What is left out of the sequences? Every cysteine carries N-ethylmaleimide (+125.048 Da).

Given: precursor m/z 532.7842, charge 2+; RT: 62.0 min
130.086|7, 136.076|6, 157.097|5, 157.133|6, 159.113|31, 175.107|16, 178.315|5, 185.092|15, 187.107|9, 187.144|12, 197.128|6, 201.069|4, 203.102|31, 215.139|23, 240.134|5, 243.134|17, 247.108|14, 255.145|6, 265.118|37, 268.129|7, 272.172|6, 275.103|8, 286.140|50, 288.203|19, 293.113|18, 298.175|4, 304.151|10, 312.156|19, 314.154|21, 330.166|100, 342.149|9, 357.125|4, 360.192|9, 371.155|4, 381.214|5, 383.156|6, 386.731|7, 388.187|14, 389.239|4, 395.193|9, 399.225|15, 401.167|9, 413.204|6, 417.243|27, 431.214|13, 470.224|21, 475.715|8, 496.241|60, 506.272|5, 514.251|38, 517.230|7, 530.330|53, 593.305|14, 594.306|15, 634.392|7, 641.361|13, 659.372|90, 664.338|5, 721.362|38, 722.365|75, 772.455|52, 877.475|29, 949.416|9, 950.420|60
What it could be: {"EYIELELR": "very high"}
Modified residues: none | Chemical formula: C48H77N11O16 | Error: -1.1 ppm | Explained intensity: 28% | Bonds covered: 5 of 7 | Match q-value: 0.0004 | Precursor neutral mass: 1063.554 Da | Order not shown by the fragments: E1-Y2, L7-R8
Identified fragments: 659.372 -> y5, 530.330 -> y4, 772.455 -> y6, 265.118 -> a2, 417.243 -> y3, 288.203 -> y2, 293.113 -> b2, 388.187 -> b3-18, 641.361 -> y5-18, 275.103 -> b2-18, 517.230 -> b4-18, 386.731 -> y6^2, 136.076 -> imm. Y

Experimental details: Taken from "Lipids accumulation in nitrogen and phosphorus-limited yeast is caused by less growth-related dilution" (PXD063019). The study covers Yarrowia lipolytica and Rhodotorula toruloides. Sample details: strain: IFO0880; material: cells; method: label-free data-dependent acquisition, Orbitrap Fusion Lumos. Proteins were subjected to digestion with trypsin. For these spectra the fragmentation method was HCD.